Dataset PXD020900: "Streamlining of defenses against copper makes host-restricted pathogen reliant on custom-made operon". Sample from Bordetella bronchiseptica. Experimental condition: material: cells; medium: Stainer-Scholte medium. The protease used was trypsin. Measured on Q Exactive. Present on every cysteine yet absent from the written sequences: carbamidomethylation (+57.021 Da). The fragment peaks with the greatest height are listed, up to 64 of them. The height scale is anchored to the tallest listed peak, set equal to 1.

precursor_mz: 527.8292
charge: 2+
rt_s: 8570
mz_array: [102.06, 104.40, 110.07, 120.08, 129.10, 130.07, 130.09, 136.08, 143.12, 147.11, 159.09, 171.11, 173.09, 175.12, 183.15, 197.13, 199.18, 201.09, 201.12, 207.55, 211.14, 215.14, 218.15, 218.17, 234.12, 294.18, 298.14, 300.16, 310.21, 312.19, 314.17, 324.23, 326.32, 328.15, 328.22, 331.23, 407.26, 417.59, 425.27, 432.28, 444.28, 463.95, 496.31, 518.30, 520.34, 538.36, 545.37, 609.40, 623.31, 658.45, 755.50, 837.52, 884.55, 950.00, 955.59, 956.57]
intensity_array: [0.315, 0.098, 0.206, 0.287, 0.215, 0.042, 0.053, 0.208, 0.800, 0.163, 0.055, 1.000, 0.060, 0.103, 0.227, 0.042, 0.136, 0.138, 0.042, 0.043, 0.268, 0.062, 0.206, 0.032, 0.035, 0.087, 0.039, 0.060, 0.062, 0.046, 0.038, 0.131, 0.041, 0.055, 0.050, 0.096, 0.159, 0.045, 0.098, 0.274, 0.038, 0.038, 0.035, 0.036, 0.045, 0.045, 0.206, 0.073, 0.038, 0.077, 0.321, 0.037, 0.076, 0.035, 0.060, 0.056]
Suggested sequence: TVPELIALAK
Assignment confidence: high, 90%
Competing matches: none
Modifications: none | Formula: C49H87N11O14 | Precursor error: +0.4 ppm | Share of listed intensity explained: 15% | Bonds covered: 4 of 9 | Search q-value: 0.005 | From protein: Tripartite tricarboxylate transporter family receptor (L490_4630, A0ABR4RJV5) | Residues: 154-163 | Protein's organism: Bordetella bronchiseptica | Precursor neutral mass: 1053.644 Da | Residues whose order the peaks leave open: T1-V2, P3-A7
Fragment assignments:
102.06: E immonium
129.10: y1-H2O
218.15: y2
147.11: y1
331.23: y3
130.09: y1-NH3
201.12: b2
837.52: b8